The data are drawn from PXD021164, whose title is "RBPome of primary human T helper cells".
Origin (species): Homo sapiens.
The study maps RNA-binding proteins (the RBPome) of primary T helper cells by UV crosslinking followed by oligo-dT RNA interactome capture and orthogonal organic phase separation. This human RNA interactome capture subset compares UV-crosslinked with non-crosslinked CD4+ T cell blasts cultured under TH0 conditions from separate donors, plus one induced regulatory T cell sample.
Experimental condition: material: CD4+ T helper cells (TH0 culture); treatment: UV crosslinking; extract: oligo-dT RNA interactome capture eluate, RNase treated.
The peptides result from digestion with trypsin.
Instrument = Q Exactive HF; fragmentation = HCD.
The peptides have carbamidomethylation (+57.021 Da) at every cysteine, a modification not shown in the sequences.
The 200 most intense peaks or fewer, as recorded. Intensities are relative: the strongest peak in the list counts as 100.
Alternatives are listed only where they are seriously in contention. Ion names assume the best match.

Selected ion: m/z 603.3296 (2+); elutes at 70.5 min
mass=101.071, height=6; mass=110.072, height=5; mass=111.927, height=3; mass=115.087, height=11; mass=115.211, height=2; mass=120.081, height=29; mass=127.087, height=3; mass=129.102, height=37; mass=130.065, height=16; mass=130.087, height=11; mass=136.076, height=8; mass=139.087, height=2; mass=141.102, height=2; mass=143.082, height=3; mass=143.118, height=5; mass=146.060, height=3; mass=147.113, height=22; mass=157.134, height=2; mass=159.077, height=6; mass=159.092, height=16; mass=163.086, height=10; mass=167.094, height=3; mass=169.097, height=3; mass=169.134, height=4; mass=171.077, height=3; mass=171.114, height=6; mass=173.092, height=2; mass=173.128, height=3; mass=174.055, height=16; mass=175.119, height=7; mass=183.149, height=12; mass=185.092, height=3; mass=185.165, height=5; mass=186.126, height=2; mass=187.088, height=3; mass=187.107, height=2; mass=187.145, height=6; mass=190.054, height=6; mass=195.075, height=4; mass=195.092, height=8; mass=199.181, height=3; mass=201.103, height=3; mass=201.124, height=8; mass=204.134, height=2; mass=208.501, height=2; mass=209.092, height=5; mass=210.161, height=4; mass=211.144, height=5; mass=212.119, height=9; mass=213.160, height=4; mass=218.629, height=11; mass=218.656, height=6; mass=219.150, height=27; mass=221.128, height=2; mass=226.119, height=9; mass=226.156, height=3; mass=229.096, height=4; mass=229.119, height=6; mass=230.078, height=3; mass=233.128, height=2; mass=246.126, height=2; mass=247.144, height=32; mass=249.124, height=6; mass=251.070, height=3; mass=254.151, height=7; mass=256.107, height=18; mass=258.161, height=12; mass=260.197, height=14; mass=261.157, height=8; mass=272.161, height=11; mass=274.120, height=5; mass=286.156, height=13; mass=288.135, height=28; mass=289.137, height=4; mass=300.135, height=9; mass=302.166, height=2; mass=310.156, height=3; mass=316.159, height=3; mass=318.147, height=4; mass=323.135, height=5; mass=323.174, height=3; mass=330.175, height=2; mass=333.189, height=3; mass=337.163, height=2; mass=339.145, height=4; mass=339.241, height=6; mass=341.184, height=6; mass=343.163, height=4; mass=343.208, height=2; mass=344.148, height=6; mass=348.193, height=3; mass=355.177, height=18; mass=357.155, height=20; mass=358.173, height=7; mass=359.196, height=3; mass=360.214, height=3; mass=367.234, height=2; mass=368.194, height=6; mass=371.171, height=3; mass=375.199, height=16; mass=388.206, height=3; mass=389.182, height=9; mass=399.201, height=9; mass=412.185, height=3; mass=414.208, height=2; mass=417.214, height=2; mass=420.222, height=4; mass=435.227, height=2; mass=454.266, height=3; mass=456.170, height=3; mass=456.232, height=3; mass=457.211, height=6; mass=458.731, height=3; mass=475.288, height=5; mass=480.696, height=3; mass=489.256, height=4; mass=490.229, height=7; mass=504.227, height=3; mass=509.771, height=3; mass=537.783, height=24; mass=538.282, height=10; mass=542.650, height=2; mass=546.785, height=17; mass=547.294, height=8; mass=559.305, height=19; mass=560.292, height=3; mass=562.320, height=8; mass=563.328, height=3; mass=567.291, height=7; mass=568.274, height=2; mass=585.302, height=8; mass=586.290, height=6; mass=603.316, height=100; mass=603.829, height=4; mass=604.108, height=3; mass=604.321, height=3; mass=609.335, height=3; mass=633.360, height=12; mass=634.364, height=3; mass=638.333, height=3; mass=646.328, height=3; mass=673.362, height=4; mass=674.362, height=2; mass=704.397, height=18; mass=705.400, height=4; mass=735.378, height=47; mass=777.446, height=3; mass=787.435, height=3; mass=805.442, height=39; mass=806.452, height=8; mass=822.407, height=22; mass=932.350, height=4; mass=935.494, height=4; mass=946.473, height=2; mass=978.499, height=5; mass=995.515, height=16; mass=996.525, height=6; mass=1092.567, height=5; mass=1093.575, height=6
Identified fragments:
m/z 147.11: y1 +K
m/z 260.20: y2 +L
m/z 475.29: y4 +SQ
m/z 562.32: y5 +S
m/z 633.36: y6 +A
m/z 704.40: y7 +A
m/z 805.44: y8 +T
m/z 995.52: y9 +W(+3.99)
m/z 1092.57: y10 +P
m/z 546.79: y10 2+
m/z 211.14: b2 +IP
m/z 129.10: y1-H2O
m/z 130.09: y1-NH3
m/z 787.44: y8-H2O
m/z 489.26: y9-H2O 2+
m/z 537.78: y10-H2O 2+
m/z 183.15: a2
m/z 371.17: internal-PW(+3.99)T-H2O
m/z 389.18: internal-PW(+3.99)T
m/z 101.07: imm Q
m/z 159.09: imm W
m/z 538.28: y10-H2O 2+ isotope
m/z 563.33: y5 isotope
m/z 634.36: y6 isotope
m/z 705.40: y7 isotope
m/z 806.45: y8 isotope
m/z 996.53: y9 isotope
m/z 1093.58: y10 isotope
First choice: IPW(+3.99)TAASSQLK (prob. 0.90)
Modified residues: oxidation to kynurenine on W3 | Formula: C54H88N14O17 | Calculated mass: 1204.6452 Da | Matched intensity: 26% | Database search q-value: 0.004 | Taxon: Homo sapiens | Order not shown by the fragments: S8-Q9